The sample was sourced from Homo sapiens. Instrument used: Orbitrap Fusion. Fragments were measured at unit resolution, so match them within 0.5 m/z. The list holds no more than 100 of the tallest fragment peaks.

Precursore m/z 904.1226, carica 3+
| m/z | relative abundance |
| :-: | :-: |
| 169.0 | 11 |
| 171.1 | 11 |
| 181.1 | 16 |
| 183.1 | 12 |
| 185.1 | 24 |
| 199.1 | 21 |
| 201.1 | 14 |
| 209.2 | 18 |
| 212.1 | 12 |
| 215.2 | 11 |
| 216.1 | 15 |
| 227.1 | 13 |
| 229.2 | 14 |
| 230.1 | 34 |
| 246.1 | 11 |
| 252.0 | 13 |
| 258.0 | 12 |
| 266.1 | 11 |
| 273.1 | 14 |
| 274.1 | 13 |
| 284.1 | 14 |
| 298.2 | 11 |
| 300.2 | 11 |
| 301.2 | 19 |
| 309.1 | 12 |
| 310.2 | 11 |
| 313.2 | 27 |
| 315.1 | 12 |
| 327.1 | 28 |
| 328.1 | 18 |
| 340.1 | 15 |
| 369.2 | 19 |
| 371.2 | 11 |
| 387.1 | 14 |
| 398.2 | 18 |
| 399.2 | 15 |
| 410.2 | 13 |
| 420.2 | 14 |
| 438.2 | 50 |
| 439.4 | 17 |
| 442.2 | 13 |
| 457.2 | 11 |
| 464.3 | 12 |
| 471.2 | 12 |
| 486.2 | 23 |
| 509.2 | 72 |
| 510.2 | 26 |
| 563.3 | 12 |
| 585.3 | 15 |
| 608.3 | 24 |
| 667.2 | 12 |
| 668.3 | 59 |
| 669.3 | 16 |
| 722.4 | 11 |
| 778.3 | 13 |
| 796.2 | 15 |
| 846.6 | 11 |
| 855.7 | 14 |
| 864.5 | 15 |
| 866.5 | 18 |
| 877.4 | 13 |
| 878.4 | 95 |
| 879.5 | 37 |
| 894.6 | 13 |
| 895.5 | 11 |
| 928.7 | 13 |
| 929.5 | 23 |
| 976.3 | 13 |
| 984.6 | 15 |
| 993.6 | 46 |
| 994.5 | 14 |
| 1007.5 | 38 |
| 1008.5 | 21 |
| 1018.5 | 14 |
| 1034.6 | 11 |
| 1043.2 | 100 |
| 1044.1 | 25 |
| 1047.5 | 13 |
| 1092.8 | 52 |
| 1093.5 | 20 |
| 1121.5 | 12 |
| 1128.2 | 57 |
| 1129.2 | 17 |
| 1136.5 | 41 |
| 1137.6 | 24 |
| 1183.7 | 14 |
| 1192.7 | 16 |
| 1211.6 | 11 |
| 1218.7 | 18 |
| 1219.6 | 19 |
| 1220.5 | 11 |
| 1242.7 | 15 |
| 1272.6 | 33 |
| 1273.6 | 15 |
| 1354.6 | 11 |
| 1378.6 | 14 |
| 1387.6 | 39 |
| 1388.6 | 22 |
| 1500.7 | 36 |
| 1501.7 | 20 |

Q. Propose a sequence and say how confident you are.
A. EPTQAVVEEQVLDK(+8)EEPLPEEQR(+10), probability 99%

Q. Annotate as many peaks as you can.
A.
| m/z | ion |
|---|---|
| 185.1 | y1 |
| 199.1 | a2 |
| 227.1 | b2 |
| 300.2 | a3 |
| 313.2 | y2 |
| 438.2 | b4-H2O |
| 439.4 | b4-H2O 13C |
| 442.2 | y3 |
| 509.2 | b5-H2O |
| 510.2 | b5-H2O 13C |
| 608.3 | b6-H2O |
| 668.3 | y5 |
| 669.3 | y5 13C |
| 864.5 | y14++ |
| 878.4 | y7 |
| 879.5 | y7 13C |
| 993.6 | y16++ |
| 1007.5 | y8 |
| 1008.5 | y8 13C |
| 1043.2 | y17++ |
| 1092.8 | y18++ |
| 1128.2 | y19++ |
| 1136.5 | y9 |
| 1137.6 | y9 13C |
| 1242.7 | y21++ |
| 1272.6 | y10 |
| 1273.6 | y10 13C |
| 1387.6 | y11 |
| 1388.6 | y11 13C |
| 1500.7 | y12 |
| 1501.7 | y12 13C |

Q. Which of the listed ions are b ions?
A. b2.

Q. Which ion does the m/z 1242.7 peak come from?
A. The ion observed at m/z 1242.7 is y21++. It represents the last 21 residues (TQAVVEEQVLDKEEPLPEEQR), charge 2+.

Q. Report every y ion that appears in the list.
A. y1, y2, y3, y5, y7, y8, y9, y10, y11, y12, y14, y16, y17, y18, y19 and y21.

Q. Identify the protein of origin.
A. Band 4.1-like protein 2 (EPB41L2, O43491), residues 101 to 123.